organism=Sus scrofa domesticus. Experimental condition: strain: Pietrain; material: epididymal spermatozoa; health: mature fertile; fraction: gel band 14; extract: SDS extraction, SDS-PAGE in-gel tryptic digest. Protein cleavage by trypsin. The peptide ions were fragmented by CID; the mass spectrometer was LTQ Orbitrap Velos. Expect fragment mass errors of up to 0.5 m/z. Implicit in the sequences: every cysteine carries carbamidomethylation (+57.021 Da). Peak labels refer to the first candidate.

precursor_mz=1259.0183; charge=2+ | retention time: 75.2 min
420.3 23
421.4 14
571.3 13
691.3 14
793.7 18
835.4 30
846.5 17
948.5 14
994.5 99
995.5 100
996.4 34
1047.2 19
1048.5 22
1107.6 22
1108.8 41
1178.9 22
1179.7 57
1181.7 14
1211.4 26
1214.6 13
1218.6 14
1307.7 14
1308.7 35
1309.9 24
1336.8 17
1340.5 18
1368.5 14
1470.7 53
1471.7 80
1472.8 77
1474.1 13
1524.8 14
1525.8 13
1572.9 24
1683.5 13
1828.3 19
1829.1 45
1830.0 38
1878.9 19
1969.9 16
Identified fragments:
- y3, 420.3
- y9, 994.5
- y10, 1107.6
- y12, 1307.7
- y13, 1470.7
- b6, 691.3
- b8, 948.5
Assignment: DEEDSDPCVYEALSDSDAVLCK (90%)
PTMs: only the fixed ones
Formula: C102H157N25O45S2
Monoisotopic mass: 2516.0207 Da
Precursor mass error: +0.5 ppm
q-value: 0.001
Observed mass: 2516.022 Da